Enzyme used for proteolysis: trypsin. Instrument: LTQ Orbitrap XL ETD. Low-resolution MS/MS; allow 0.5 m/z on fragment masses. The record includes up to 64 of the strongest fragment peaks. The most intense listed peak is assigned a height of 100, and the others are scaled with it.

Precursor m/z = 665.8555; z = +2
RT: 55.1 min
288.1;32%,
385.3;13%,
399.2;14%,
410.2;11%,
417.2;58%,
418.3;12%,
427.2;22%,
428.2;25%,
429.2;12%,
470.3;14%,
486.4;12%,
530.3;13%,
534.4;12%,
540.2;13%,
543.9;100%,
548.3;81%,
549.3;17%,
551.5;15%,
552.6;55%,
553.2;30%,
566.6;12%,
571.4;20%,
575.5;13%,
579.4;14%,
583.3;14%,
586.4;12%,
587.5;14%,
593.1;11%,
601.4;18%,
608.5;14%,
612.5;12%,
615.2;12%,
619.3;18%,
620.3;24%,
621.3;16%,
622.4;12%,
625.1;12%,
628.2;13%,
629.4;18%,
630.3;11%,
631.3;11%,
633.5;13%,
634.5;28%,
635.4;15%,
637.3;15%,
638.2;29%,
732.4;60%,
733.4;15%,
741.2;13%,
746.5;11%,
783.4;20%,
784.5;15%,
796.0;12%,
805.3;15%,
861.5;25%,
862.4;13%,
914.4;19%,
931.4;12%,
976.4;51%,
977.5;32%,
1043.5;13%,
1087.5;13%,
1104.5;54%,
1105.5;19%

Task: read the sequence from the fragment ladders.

The precursor at m/z 665.8555, charge 2+, has a neutral mass of 1329.696 Da.

Take water plus a proton (19.018) as the start and read the y series from the C-terminus:
y2 288.1: +269.1 = a mass that would fit L/I + R
y3 417.2: +129.1 = E
y4 548.3: +131.1 = M
y6 732.4: +184.1 = a mass that would fit A + L/I, or P + S
y7 861.5: +129.1 = E
y8 976.4: +114.9 = D
y9 1104.5: +128.1 = K/Q
Last y ion to whole peptide (MH+): 226.2 = a mass that would fit E + P, or L/I + L/I

The b series is read from the N-terminus and starts from a proton (1.007):
b ion 470.3: +469.3 = residues not identified by this step
b ion 783.4: +313.1 = residues not identified by this step
b ion 914.4: +131.0 = M
b ion 1043.5: +129.1 = E
Delta mass, final b ion to full peptide (MH+ minus water): 269.2 = a mass that would fit L/I + R

Partial sequence: [226.2 Da](K/Q)DE[184.1 Da]ME[269.1 Da].

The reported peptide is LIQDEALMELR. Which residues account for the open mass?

The gap of 226.2 is LI, calculated 226.168.
The gap of 184.1 is AL, calculated 184.121.
The gap of 269.1 is LR, calculated 269.185.
Its calculated mass is 1329.696 Da, and the precursor gives 1329.696.

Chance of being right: 99%
Assignments:
y2	288.1
y3	417.2
y4	548.3
y6	732.4
y7	861.5
y8	976.4
y9	1104.5
y9 2+	552.6
b4	470.3
b7	783.4
b8	914.4
b9	1043.5
y3-H2O	399.2
y4-H2O	530.3
y9-NH3	1087.5
y9-H2O 2+	543.9
y3 iso1	418.3
y4 iso1	549.3
y6 iso1	733.4
y7 iso1	862.4
y8 iso1	977.5
y9 iso1	1105.5